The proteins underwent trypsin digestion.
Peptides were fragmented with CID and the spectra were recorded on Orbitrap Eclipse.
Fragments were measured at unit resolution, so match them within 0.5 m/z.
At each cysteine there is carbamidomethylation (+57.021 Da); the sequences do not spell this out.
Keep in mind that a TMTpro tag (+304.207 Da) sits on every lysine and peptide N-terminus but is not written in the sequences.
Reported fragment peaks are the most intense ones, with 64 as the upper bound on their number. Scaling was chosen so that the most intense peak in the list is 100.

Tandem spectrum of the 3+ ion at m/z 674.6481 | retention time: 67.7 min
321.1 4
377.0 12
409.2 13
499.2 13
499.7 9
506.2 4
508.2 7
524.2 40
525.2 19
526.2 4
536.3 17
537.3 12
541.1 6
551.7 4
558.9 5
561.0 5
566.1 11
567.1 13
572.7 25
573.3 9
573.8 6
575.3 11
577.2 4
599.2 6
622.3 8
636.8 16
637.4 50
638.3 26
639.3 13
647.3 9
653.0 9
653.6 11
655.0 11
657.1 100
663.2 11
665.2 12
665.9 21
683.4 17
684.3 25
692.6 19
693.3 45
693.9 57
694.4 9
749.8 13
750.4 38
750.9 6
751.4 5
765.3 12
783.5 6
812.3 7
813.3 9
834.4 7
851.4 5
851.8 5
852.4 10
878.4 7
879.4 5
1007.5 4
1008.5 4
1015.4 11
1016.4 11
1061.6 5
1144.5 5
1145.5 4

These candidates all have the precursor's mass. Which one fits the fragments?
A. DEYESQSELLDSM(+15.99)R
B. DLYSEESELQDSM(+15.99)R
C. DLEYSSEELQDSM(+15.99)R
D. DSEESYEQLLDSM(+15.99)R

Result: D, DSEESYEQLLDSM(+15.99)R.

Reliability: firm, 99%
Annotated peaks: 409.2 y3, 524.2 y4, 637.4 y5, 750.4 y6, 878.4 y7, 1007.5 y8, 693.9 y11^2+, 765.3 b4, 852.4 b5, 1015.4 b6, 1144.5 b7, 572.7 b7^2+, 636.8 b8^2+, 693.3 b9^2+, 506.2 y4-H2O, 834.4 b5-H2O, 684.3 b9-H2O^2+, 638.3 y5 13C, 879.4 y7 13C, 1145.5 b7 13C